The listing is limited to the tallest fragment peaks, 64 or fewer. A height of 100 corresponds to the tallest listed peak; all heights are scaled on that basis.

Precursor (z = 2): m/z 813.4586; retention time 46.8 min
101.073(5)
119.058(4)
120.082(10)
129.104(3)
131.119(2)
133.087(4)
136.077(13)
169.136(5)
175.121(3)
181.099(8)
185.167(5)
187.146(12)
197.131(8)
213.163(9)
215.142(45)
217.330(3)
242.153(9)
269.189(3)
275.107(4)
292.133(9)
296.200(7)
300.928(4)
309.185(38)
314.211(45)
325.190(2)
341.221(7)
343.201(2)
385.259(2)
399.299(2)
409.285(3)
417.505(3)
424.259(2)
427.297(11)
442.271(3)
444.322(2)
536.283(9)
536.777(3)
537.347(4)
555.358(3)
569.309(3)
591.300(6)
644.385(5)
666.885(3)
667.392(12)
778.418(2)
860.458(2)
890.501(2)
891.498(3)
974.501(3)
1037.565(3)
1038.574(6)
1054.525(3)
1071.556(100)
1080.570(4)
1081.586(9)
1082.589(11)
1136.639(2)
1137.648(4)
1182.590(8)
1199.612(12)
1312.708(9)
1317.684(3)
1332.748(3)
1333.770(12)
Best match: TLVLQPNTDEQIVR
Match confidence: 0.99
Alternative assignments: none close
Formula: C70H120N20O24
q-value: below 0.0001
Residues the ladder does not order: T1-L2, T8-D9, E10-V13
Fragment ions: 175.121 -> y1 | 644.385 -> y5 | 860.458 -> y7 | 974.501 -> y8 | 1071.556 -> y9 | 536.283 -> y9^2+ | 1199.612 -> y10 | 1312.708 -> y11 | 215.142 -> b2 | 314.211 -> b3 | 427.297 -> b4 | 555.358 -> b5 | 1054.525 -> y9-NH3 | 1182.590 -> y10-NH3 | 197.131 -> b2-H2O | 296.200 -> b3-H2O | 409.285 -> b4-H2O | 537.347 -> b5-H2O | 187.146 -> a2 | 399.299 -> a4 | 185.167 -> int. LV-CO | 213.163 -> int. LV | 242.153 -> int. LQ | 341.221 -> int. VLQ | 101.073 -> immonium Q

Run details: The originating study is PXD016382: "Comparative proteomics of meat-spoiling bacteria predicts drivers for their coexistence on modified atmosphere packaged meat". The sample: material: bacterial cells; medium: meat simulation medium; time: exponential growth phase. Protease: trypsin. Which instrument and fragmentation? Q Exactive HF-X and HCD.